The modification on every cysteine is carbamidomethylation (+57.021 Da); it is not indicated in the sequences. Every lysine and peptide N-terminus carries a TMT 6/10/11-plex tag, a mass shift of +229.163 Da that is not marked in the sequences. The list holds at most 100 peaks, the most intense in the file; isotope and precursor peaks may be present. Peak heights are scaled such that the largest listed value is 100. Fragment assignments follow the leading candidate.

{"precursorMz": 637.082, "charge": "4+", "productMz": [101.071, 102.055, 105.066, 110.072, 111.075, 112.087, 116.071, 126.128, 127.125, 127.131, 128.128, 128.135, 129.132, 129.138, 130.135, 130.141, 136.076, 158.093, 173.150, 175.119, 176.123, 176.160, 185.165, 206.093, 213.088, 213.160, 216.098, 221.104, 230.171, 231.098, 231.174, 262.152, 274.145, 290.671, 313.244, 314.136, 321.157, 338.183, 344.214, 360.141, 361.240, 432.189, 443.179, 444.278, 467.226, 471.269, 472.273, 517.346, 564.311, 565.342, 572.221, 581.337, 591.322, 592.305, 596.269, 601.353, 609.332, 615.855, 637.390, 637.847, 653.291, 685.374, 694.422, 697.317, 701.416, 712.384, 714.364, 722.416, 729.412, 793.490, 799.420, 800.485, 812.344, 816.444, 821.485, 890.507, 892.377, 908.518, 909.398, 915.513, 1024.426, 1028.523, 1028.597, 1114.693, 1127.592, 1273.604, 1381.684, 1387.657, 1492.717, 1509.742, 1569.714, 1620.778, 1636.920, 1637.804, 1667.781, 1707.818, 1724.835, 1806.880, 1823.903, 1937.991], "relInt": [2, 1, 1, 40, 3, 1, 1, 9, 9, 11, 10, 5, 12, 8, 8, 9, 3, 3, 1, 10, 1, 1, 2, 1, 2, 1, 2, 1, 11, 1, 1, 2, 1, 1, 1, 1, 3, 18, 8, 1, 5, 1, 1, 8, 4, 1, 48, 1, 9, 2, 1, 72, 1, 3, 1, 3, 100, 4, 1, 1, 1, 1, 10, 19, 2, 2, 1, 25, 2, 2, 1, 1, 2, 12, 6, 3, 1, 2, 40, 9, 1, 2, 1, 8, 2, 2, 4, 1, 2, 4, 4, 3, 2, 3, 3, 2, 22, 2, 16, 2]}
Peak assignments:
101.071 imm. Q
102.055 imm. E
110.072 imm. H
111.075 imm. H isotope
112.087 imm. R-NH3
126.128 tag reporter
127.125 tag reporter
127.131 tag reporter
128.128 tag reporter
128.135 tag reporter
129.132 tag reporter
129.138 tag reporter
130.135 tag reporter
130.141 tag reporter
136.076 imm. Y
158.093 y1-NH3
175.119 y1
176.123 y1 isotope
185.165 int(LV-CO)
213.088 int(DP)
213.160 int(LV)
216.098 int(SQ)
230.171 whole tag
231.098 int(TE)
231.174 whole tag isotope
314.136 int(PDT)
321.157 y2-NH3
338.183 y2
344.214 b1
360.141 int(TEE)
443.179 int(PDTE)
444.278 a2
467.226 y3
472.273 b2
572.221 int(PDTEE)
581.337 a3
591.322 b3-H2O
592.305 b3-NH3
596.269 y4
601.353 int(QKD)
609.332 b3
685.374 int(KDPD)
694.422 a4
697.317 y5
701.416 int(SQQK)
722.416 b4
729.412 int(QQKD)
793.490 a5
812.344 y6
821.485 b5
890.507 b6-H2O
892.377 y7-NH3
908.518 b6
909.398 y7
1024.426 y8
1028.523 y15-H2O++
1381.684 y9
1492.717 y10-NH3
1509.742 y10
1620.778 y11-NH3
1636.920 b10
1637.804 y11
1707.818 y12-NH3
1724.835 y12
1806.880 y13-NH3
1823.903 y13
Candidate sequences:
1. NQHLVSQQKDPDTEEYR: 99%
PTMs: only the fixed ones
Matched intensity: 88%
Backbone bonds with an ion: 16 of 16
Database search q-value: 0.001
Protein match: Nucleoprotein TPR (TPR, P12270)
Protein's organism: Homo sapiens
Precursor neutral mass: 2544.299 Da

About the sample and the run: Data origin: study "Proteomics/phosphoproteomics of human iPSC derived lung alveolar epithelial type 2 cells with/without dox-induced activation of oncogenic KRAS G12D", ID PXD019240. Source organism: Homo sapiens. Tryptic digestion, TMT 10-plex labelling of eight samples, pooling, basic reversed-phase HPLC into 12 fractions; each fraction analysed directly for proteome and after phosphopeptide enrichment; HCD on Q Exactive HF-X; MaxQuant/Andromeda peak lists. Conditions of this sample: strain: iPSC line with NKX2-1 GFP and SFTPC tdTomato reporters; material: iPSC-derived alveolar epithelial type 2 cells; genotype: doxycycline-inducible KRAS G12D in AAVS1; extract: whole proteome; tmt mix: doxycycline vs vehicle. Peptides were generated by digestion with trypsin. Acquisition instrument: Q Exactive HF-X. Fragments with a clear isotope pattern were recalculated as singly charged ions.